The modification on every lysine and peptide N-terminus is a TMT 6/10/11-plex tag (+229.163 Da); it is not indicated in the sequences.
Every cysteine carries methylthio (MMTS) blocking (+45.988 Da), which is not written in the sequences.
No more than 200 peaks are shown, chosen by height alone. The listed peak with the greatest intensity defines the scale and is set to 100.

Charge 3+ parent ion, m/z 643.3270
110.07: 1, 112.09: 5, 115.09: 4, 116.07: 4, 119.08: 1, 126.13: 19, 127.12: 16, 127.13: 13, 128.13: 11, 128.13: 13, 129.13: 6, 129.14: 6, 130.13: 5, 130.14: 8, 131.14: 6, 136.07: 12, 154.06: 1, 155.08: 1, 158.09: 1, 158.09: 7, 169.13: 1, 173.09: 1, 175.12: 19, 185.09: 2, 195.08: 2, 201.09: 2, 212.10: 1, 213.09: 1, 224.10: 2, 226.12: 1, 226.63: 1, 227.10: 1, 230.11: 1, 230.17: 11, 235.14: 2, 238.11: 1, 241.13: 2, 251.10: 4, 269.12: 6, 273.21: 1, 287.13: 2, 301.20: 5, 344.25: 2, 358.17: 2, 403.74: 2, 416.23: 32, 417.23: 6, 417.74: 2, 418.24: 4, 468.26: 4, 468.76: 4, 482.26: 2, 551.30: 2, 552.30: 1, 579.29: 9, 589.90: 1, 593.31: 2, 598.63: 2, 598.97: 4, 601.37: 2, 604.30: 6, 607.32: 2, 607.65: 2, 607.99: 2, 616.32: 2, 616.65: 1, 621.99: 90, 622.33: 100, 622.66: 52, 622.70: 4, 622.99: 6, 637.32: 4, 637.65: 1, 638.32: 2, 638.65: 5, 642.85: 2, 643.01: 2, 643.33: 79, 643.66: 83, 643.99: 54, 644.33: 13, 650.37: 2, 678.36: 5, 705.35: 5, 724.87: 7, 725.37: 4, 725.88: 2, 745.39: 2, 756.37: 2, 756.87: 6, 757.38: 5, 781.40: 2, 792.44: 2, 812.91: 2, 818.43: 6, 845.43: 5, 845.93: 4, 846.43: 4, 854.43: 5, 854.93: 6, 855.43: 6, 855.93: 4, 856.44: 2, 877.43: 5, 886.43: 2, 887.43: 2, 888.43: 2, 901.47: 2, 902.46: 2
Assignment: ADYVREM(ox)LTTQAER
Confidence: 99%
Modifications: oxidation on M7
Calculated monoisotopic mass: 1926.9672 Da
Mass error: -4.2 ppm
Share of listed intensity explained: 84%
Backbone bonds with an ion: 10 of 13
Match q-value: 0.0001
Residues whose order the peaks leave open: R5-E6, T10-A12
Fragment annotation: Imm-R-17 at 112.09, reporter ion at 126.13, reporter ion at 127.12, reporter ion at 127.13, reporter ion at 128.13, reporter ion at 128.13, reporter ion at 129.13, reporter ion at 129.14, reporter ion at 130.13, reporter ion at 130.14, reporter ion at 131.14, Imm-Y at 136.07, y1-17 at 158.09, y1 at 175.12, tag ion at 230.17, a1 at 273.21, y2-17 at 287.13, b1 at 301.20, y3-17 at 358.17, b2 at 416.23, b2 iso1 at 417.23, b6^2 at 482.26, a3 at 551.30, b3 at 579.29, y5 at 604.30, precursor-64^3 at 621.99, precursor-64^3 iso1 at 622.33, precursor-64^3 iso2 at 622.66, precursor-64^3 iso3 at 622.99, precursor-18^3 at 637.32, precursor-18^3 iso1 at 637.65, precursor^3 at 643.33, precursor^3 iso1 at 643.66, precursor^3 iso2 at 643.99, precursor^3 iso3 at 644.33, a4 at 650.37, b4 at 678.36, y6 at 705.35, y12-64^2 at 724.87, y12-64^2 iso1 at 725.37, y12-64^2 iso2 at 725.88, y12^2 at 756.87, y12^2 iso1 at 757.38, b12^2 at 812.91, y7 at 818.43, b13^2 at 877.43, y8-64 at 901.47, y8-64 iso1 at 902.46

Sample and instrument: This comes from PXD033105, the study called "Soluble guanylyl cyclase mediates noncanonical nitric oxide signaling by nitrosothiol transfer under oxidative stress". Species in the dataset: Mus musculus and Rattus norvegicus. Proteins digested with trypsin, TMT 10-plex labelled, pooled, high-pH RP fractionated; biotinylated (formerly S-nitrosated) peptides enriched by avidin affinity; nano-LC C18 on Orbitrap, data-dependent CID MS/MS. Digested with trypsin. Instrument | Q Exactive HF.